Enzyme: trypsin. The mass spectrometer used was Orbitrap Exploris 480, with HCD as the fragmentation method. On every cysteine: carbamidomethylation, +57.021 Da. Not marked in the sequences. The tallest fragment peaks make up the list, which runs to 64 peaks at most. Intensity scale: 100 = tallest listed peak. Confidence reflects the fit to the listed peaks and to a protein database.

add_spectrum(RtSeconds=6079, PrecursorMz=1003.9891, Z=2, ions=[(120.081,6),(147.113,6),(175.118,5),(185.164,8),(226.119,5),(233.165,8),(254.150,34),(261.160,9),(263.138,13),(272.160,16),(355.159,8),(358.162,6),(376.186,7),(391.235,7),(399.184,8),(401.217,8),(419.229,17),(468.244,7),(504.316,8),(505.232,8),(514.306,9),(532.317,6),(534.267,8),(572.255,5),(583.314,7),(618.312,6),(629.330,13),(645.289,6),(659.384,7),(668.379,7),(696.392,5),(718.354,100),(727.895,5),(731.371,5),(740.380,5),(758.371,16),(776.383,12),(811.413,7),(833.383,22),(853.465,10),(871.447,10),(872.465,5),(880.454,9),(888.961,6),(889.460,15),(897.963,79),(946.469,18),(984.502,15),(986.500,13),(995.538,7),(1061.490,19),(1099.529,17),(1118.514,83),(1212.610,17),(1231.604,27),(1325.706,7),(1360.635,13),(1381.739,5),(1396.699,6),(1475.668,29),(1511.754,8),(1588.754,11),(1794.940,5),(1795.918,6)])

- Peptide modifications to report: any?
  No modification to report.

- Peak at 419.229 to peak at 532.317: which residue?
  The two peaks differ by 113.088; this matches leucine or isoleucine (L/I), residue mass 113.084.

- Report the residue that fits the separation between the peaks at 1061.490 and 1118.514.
  With a residue mass of 57.021, glycine (G) matches the gap of 57.024.

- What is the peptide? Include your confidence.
  GTIFLDEIGDLDPSCQVK
Match confidence: 99%

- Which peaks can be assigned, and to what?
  {"y1": 147.113, "y4": 534.267, "y6": 718.354, "y7": 833.383, "y8": 946.469, "y9": 1061.490, "y10": 1118.514, "y11": 1231.604, "y12": 1360.635, "y13": 1475.668, "y14": 1588.754, "b3": 272.160, "b4": 419.229, "b5": 532.317, "b7": 776.383, "b8": 889.460, "b3-18": 254.150, "b4-18": 401.217, "b5-18": 514.306, "b6-18": 629.330, "b7-18": 758.371, "b8-18": 871.447, "a4": 391.235, "a5": 504.316, "internal IF-28": 233.165, "internal IF": 261.160, "internal LDE": 358.162, "internal FLD": 376.186, "internal FLDE": 505.232, "Imm-F": 120.081}

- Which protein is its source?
  Two-component system response regulator (BT_1529, Q8A7J5, Bacteroides thetaiotaomicron), residues 235 to 252; the same sequence is also encoded elsewhere (other genes: 15).

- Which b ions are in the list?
  b3, b4, b5, b7 and b8.